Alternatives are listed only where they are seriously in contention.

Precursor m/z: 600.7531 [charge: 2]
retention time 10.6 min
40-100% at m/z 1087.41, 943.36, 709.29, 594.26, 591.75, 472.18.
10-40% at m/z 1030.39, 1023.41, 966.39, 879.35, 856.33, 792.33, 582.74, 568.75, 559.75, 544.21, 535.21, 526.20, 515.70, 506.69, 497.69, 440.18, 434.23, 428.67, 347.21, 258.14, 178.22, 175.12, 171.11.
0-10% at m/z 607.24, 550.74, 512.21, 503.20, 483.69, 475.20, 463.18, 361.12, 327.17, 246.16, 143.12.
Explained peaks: y6+ 709.29, y5+ 594.26, y10+ 1087.41, precursor-H2O++ 591.75, y8++ 472.18, y8+ 943.36, y7+ 856.33, b2+ 171.11, y9++ 515.70, y7++ 428.67, y4+ 434.23, y10-H2O++ 535.21, y9+ 1030.39, y9-H2O++ 506.69, precursor-CH4SO++ 568.75, y8-CH4SO+ 879.35, y10++ 544.21, y7-CH4SO+ 792.33, y10-CH4SO+ 1023.41, b3+ 258.14, y1+ 175.12, y9-CH4SO+ 966.39, y3+ 347.21, y8-CH4SO++ 440.18, y9-CH4SO++ 483.69, a2+ 143.12, b6+ 607.24, y10-CH4SO++ 512.21, y8-H2O++ 463.18, b4-H2O+ 327.17, y2+ 246.16
Proposed peptide: LGSSM(ox)DC(cam)STAR - near certain
Elemental formula: C44H77N15O20S2; Calculated mass: 1199.4911 Da; Error: +0.5 ppm; Backbone bonds with an ion: 10 of 10; Peptide ends: one end was not made by the enzyme; Order not fixed by the main ion series: none

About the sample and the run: Sample conditions: run type: standard; material: synthetic tryptic peptide pool. How were the spectra acquired? On Orbitrap Fusion ETD, using HCD. The sample consists of synthetic peptides.